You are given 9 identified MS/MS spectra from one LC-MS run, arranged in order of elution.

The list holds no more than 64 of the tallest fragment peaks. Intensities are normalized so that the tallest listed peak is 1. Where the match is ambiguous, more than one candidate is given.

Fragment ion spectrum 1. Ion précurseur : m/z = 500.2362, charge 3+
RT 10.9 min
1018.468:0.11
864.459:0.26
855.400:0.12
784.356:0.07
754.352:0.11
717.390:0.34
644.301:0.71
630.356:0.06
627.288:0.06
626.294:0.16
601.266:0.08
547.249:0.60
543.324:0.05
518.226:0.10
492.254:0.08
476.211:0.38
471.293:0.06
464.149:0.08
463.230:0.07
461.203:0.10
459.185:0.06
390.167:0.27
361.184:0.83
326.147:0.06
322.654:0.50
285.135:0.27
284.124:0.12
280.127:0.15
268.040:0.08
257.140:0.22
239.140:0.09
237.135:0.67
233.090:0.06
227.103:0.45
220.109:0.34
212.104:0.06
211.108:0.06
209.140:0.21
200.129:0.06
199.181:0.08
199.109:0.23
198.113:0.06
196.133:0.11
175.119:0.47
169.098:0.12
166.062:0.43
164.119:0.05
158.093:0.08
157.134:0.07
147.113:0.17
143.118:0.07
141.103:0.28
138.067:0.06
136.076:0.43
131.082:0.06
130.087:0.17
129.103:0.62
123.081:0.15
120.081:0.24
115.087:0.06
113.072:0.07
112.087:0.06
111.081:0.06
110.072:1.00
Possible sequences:
1. VHPEYAGTPADGER	99%
Ions assigned:
* 110.072 = immonium H
* 112.087 = immonium R-NH3
* 136.076 = immonium Y
* 141.103 = internal-PA-CO
* 158.093 = y1-NH3
* 169.098 = internal-PA
* 175.119 = y1
* 199.109 = internal-TP
* 209.140 = a2
* 227.103 = internal-PE
* 237.135 = b2
* 284.124 = internal-PAD
* 322.654 = y6(2+)
* 361.184 = y3
* 390.167 = internal-PEY
* 459.185 = y4-NH3
* 461.203 = internal-PEYA
* 463.230 = b4
* 476.211 = y4
* 518.226 = internal-PEYAG
* 547.249 = y5
* 626.294 = b5
* 644.301 = y6
* 754.352 = b7
* 784.356 = y8-H2O
* 855.400 = b8
* 1018.468 = y10-H2O

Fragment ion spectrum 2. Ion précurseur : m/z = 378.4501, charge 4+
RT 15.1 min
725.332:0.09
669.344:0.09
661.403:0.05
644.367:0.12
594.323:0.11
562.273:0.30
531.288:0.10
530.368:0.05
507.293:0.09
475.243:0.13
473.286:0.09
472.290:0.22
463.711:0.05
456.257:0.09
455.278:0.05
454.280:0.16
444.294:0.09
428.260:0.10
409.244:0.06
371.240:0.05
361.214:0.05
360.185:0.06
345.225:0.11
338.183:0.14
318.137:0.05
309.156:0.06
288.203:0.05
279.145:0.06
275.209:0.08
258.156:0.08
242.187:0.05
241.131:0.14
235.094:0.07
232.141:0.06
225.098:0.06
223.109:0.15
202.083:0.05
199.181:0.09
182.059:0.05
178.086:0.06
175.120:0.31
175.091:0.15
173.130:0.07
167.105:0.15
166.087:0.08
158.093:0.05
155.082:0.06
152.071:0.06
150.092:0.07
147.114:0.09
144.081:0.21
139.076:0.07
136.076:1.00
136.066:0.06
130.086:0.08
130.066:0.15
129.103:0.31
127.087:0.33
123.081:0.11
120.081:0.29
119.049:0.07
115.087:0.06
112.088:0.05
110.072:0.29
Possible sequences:
1. TRLTIGGSYSHYR	99%
Ions assigned:
* 110.072 = immonium H
* 112.088 = immonium R-NH3
* 136.076 = immonium Y
* 158.093 = y1-NH3
* 175.120 = y1
* 202.083 = internal-GGS
* 241.131 = b2-NH3
* 258.156 = b2
* 338.183 = y2
* 371.240 = b3
* 444.294 = a4
* 454.280 = b4-H2O
* 463.711 = y8(2+)
* 472.290 = b4
* 475.243 = y3
* 562.273 = y4
* 725.332 = y5

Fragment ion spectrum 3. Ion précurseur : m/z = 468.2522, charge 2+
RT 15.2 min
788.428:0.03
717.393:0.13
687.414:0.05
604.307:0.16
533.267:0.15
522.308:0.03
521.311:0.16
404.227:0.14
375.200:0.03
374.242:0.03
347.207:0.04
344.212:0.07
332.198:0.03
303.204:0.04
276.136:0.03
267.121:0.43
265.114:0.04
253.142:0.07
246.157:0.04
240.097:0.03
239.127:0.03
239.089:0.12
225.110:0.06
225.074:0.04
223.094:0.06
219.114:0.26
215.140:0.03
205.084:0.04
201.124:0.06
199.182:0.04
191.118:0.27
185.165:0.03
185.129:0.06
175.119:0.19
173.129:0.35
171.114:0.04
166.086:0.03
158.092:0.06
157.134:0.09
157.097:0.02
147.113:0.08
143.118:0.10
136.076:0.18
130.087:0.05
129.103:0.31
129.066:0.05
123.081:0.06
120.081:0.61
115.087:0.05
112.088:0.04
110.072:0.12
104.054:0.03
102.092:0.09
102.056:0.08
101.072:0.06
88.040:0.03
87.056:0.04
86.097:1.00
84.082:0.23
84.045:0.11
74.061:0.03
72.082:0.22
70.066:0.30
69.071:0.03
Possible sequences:
1. FALAEGATR	99%
Ions assigned:
* 74.061 = immonium T
* 84.045 = immonium E-H2O
* 86.097 = immonium L/I
* 101.072 = internal-GA-CO
* 102.056 = immonium E
* 112.088 = immonium R-NH3
* 120.081 = immonium F
* 129.066 = internal-GA
* 157.134 = internal-AL-CO
* 158.092 = y1-NH3
* 175.119 = y1
* 185.129 = internal-AL
* 191.118 = a2
* 219.114 = b2
* 332.198 = b3
* 347.207 = y3
* 404.227 = y4
* 533.267 = y5
* 604.307 = y6
* 717.393 = y7
* 788.428 = y8

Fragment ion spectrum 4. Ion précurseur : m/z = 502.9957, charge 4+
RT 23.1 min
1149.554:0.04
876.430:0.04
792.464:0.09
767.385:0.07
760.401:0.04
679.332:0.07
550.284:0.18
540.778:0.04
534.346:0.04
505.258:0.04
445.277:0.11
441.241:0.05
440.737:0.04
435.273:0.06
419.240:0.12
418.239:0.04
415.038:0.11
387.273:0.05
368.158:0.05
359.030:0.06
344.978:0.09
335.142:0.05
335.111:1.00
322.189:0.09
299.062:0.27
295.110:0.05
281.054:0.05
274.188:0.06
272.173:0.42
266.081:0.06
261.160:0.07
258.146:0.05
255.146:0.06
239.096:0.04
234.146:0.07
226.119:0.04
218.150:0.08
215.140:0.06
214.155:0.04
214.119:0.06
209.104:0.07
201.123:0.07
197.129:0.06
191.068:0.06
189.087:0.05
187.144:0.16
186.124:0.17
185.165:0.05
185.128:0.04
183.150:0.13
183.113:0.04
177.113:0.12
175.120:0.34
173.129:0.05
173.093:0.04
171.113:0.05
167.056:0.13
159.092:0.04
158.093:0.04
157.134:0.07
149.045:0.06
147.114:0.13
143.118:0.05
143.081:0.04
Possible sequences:
1. STHRGVELEASYEMFPR	99%
Ions assigned:
* 158.093 = y1-NH3
* 175.120 = y1
* 189.087 = b2
* 255.146 = y2-NH3
* 272.173 = y2
* 419.240 = y3
* 440.737 = b8(2+)
* 441.241 = b8(2+)+i
* 505.258 = b9(2+)
* 540.778 = b10(2+)
* 550.284 = y4
* 679.332 = y5
* 767.385 = b7

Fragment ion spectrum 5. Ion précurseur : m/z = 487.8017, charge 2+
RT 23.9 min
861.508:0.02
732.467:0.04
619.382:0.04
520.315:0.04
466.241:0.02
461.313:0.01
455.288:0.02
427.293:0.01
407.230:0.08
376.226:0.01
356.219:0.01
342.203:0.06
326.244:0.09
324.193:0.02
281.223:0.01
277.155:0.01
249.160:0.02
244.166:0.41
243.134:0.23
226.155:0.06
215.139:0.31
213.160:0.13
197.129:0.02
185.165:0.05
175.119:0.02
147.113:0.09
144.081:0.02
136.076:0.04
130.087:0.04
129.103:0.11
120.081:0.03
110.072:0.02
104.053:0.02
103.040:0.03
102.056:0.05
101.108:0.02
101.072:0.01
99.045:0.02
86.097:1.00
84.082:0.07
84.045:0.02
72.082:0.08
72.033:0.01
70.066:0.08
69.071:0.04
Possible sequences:
1. IEIVLYPK	99%
Ions assigned:
* 70.066 = immonium P
* 72.082 = immonium V
* 84.045 = immonium E-H2O
* 84.082 = immonium K-NH3
* 86.097 = immonium L/I
* 101.108 = immonium K
* 102.056 = immonium E
* 129.103 = y1-H2O
* 130.087 = y1-NH3
* 136.076 = immonium Y
* 147.113 = y1
* 185.165 = internal-IV-CO
* 213.160 = internal-IV
* 215.139 = a2
* 226.155 = y2-H2O
* 243.134 = b2
* 244.166 = y2
* 249.160 = internal-LY-CO
* 277.155 = internal-LY
* 324.193 = internal-EIV-H2O
* 326.244 = internal-IVL
* 342.203 = internal-EIV
* 356.219 = b3
* 376.226 = internal-VLY
* 407.230 = y3
* 427.293 = a4
* 455.288 = b4
* 520.315 = y4
* 619.382 = y5
* 732.467 = y6
* 861.508 = y7

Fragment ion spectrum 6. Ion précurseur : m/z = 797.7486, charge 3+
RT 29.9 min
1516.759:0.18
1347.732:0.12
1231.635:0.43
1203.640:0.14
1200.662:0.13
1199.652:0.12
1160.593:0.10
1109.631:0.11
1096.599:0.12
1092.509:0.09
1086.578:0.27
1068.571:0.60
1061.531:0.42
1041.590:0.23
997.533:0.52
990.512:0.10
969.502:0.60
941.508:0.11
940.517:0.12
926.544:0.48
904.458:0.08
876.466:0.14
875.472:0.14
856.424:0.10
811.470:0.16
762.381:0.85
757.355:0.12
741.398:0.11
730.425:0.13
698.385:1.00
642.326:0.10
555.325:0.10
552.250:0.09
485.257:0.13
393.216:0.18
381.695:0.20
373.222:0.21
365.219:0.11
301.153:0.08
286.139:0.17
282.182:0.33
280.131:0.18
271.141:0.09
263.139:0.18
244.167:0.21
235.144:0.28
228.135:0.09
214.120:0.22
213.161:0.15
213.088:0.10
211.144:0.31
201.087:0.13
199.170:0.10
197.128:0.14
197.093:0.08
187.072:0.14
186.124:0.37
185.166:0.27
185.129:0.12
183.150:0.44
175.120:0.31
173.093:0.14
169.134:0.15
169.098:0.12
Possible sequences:
1. VLDVREQEVYVGELPLM(ox)TER	90%
Ions assigned:
* 175.120 = y1
* 185.166 = a2
* 213.161 = b2
* 286.139 = internal-VGE
* 381.695 = y6(2+)
* 485.257 = b8(2+)
* 552.250 = y4
* 698.385 = y6-CH4SO
* 762.381 = y6
* 811.470 = y7-CH4SO
* 875.472 = y7
* 940.517 = y8-CH4SO
* 941.508 = a8
* 969.502 = b8
* 997.533 = y9-CH4SO
* 1061.531 = y9
* 1068.571 = b9
* 1096.599 = y10-CH4SO
* 1160.593 = y10
* 1203.640 = a10
* 1231.635 = b10
* 1516.759 = b13

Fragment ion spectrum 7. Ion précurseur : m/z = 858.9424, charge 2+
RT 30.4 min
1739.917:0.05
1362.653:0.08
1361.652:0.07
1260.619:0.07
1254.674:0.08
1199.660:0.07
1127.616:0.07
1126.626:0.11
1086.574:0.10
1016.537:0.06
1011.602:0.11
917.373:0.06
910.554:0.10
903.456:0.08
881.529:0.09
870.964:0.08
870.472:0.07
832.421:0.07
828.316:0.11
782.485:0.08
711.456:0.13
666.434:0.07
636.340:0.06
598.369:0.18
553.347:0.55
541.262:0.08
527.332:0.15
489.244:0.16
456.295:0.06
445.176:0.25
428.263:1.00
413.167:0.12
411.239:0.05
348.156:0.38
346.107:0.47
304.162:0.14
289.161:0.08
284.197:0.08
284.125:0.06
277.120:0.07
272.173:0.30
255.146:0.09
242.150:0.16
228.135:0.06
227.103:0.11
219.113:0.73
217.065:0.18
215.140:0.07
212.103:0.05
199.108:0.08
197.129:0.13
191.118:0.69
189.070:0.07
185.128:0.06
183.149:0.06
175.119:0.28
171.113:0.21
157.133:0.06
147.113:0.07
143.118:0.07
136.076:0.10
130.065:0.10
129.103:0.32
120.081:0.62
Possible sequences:
1. VAILSTGDELADLDER	90%
Ions assigned:
* 143.118 = a2
* 171.113 = b2
* 175.119 = y1
* 284.197 = b3
* 304.162 = y2

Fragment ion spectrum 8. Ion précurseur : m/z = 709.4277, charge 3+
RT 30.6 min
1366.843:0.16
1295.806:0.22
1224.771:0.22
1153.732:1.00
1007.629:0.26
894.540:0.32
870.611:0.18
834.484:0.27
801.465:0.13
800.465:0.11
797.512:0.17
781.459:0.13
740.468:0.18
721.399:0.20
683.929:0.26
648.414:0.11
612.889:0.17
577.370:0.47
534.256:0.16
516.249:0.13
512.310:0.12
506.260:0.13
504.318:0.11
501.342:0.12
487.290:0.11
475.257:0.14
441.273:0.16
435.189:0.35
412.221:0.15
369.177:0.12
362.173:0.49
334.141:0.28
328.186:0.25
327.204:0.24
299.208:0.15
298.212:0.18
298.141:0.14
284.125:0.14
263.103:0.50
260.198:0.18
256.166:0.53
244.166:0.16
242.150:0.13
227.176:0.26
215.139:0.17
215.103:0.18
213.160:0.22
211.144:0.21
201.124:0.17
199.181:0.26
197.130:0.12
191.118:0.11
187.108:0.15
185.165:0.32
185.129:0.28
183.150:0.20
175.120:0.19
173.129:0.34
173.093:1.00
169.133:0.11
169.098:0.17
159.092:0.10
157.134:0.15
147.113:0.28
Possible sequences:
1. TAFDVILAAAPADKKIQIIK	99%
Ions assigned:
* 147.113 = y1
* 173.093 = b2
* 256.166 = internal-LAA
* 260.198 = y2
* 284.125 = internal-PAD
* 298.212 = internal-ILA
* 327.204 = internal-LAAA
* 328.186 = internal-DVI
* 334.141 = internal-AFD
* 362.173 = internal-FDV
* 412.221 = internal-PADK
* 435.189 = b4
* 441.273 = internal-DVIL
* 475.257 = internal-FDVI
* 501.342 = y4
* 506.260 = a5
* 516.249 = b5-H2O
* 534.256 = b5
* 577.370 = y10(2+)
* 612.889 = y11(2+)
* 648.414 = y12(2+)
* 683.929 = y13(2+)
* 740.468 = y14(2+)
* 870.611 = y7
* 1153.732 = y10
* 1224.771 = y11
* 1295.806 = y12
* 1366.843 = y13

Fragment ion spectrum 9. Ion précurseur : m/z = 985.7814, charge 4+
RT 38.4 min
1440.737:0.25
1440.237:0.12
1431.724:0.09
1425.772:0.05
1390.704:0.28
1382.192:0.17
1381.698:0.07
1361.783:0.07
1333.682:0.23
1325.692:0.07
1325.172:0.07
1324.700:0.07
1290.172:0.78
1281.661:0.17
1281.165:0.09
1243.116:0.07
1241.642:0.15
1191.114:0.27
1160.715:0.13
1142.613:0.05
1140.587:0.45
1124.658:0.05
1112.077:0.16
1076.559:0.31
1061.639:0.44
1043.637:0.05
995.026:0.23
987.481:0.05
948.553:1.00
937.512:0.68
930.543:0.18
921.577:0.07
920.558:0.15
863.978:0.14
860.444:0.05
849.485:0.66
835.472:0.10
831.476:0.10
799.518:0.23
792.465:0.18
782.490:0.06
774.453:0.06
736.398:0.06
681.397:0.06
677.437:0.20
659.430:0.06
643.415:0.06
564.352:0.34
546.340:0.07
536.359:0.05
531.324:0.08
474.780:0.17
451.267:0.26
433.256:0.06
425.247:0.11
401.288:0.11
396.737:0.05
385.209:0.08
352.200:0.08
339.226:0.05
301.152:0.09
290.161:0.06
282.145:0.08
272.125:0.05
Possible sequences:
1. HTLVLIDGVIVNSPTTGAYDFGNLTAENIDRIEILR	99%
Ions assigned:
* 272.125 = internal-DGV
* 301.152 = internal-VNS
* 339.226 = b6(2+)
* 352.200 = b3
* 385.209 = internal-IDGV
* 396.737 = b7(2+)
* 401.288 = y3
* 425.247 = b8(2+)
* 433.256 = b4-H2O
* 451.267 = b4
* 474.780 = b9(2+)
* 531.324 = b10(2+)
* 536.359 = a5
* 546.340 = b5-H2O
* 564.352 = b5
* 643.415 = y5
* 659.430 = b6-H2O
* 677.437 = b6
* 681.397 = b13(2+)
* 774.453 = b7-H2O
* 782.490 = y6-NH3
* 792.465 = b7
* 799.518 = y6
* 831.476 = b8-H2O
* 835.472 = y14(2+)
* 849.485 = b8
* 860.444 = y23(3+)
* 863.978 = y15(2+)
* 920.558 = a9
* 930.543 = b9-H2O
* 937.512 = y16(2+)
* 948.553 = b9
* 995.026 = y17(2+)
* 1043.637 = b10-H2O
* 1061.639 = b10
* 1076.559 = y18(2+)
* 1112.077 = y19(2+)
* 1140.587 = y20(2+)
* 1160.715 = b11
* 1191.114 = y21(2+)
* 1241.642 = y22(2+)
* 1281.165 = y23-H2O(2+)
* 1281.661 = y23-NH3(2+)
* 1290.172 = y23(2+)
* 1325.172 = y24-NH3(2+)
* 1333.682 = y24(2+)
* 1361.783 = b13
* 1381.698 = y25-H2O(2+)
* 1382.192 = y25-NH3(2+)
* 1390.704 = y25(2+)
* 1425.772 = y12-NH3
* 1431.724 = y26-NH3(2+)
* 1440.237 = y26(2+)
* 1440.737 = y26(2+)+i

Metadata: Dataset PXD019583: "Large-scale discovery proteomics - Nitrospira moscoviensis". Origin (species): Nitrospira moscoviensis. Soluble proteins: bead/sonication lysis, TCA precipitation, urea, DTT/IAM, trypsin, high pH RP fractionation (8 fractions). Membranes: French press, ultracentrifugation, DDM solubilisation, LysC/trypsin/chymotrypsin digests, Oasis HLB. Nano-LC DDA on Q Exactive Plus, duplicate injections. Sample details: strain: M-1; genome: NZ_CP011801.1; material: cells; medium: NOB mineral salts medium with nitrite; setting: membrane bioreactor, steady state; extract: membrane protein fraction (DDM solubilised). Digested with trypsin.